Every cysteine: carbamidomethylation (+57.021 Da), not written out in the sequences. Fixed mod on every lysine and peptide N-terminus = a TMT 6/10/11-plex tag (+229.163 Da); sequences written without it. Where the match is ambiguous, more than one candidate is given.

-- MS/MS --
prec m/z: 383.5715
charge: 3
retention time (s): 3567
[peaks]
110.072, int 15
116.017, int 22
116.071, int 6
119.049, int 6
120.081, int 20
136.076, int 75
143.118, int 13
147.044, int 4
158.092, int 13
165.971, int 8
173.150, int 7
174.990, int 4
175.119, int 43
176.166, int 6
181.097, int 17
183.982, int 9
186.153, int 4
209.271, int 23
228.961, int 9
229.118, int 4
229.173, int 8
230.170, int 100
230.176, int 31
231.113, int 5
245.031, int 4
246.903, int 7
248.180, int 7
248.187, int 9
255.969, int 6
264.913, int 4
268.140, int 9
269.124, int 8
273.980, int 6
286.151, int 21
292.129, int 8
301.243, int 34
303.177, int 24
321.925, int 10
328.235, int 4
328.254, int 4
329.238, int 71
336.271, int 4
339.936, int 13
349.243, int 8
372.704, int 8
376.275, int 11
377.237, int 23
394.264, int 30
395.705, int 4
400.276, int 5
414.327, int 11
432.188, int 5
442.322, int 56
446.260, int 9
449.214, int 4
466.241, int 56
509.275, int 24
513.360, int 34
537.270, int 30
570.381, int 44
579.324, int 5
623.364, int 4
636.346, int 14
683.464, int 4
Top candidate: VIAGLYQR (0.99)
Modified residues: only the fixed ones; Chemical formula: C50[13C]4H90N13[15N]O13; Precursor mass error: +0.9 ppm; Explained intensity: 56%; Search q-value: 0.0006; Protein match: DNA-dependent protein kinase catalytic subunit (PRKDC, P78527); Species: Homo sapiens; Neutral mass: 1147.693 Da; Order not shown by the fragments: none
Identified fragments:
cleaved tag: 230.17
imm Y: 136.08
b1: 329.24
b2: 442.32
y3: 466.24
b4: 570.38
y1: 175.12
b3: 513.36
a1: 301.24
y2: 303.18
y2-NH3: 286.15
y5: 636.35
y1-NH3: 158.09
a2: 414.33
internal YQ: 292.13
y4: 579.32
b5: 683.46
y3-NH3: 449.21

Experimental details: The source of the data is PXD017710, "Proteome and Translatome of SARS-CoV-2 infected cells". The analysed material came from Homo sapiens. Recorded for this sample: run type: fraction series; material: cells; fraction: 6. The protease here was trypsin. Recorded with HCD fragmentation (instrument: Q Exactive HF).